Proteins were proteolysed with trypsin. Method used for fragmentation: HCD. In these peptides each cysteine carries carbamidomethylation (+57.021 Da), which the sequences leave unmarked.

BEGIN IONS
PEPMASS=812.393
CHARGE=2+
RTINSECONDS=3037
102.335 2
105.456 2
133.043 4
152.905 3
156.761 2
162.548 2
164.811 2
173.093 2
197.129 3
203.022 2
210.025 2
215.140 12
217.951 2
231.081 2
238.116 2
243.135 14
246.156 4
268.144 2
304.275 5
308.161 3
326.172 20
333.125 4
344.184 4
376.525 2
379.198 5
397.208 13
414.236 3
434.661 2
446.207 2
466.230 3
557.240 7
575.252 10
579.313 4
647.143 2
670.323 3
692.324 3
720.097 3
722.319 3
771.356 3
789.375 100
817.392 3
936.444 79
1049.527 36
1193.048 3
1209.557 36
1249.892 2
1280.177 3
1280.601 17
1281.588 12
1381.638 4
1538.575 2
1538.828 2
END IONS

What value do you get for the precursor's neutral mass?
That works out to 1622.771 Da: (m/z − 1.00728) × 2.

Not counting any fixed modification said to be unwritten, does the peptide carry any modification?
No.

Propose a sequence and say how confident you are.
ELTACIFPTESEAR
Assignment confidence: 99%
Not ruled out: none found

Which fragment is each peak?
133.043 (C(cam) immonium) | 173.093 (int. TA) | 215.140 (a2) | 243.135 (b2) | 246.156 (y2) | 326.172 (b3-H2O) | 333.125 (int. TAC) | 344.184 (b3) | 397.208 (b4-H2O) | 446.207 (int. LTAC) | 557.240 (b5-H2O) | 575.252 (b5) | 670.323 (b6-H2O) | 692.324 (y6) | 771.356 (y7-H2O) | 789.375 (y7) | 817.392 (b7-H2O) | 936.444 (y8) | 1049.527 (y9) | 1209.557 (y10) | 1280.601 (y11) | 1381.638 (y12)

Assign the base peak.
For m/z 789.375, the assignment is y7: the last 7 residues (PTESEAR), charge 1+.

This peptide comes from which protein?
Microphthalmia-associated transcription factor (MITF, O75030), residues 291 to 304.

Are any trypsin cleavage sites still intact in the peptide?
No missed sites.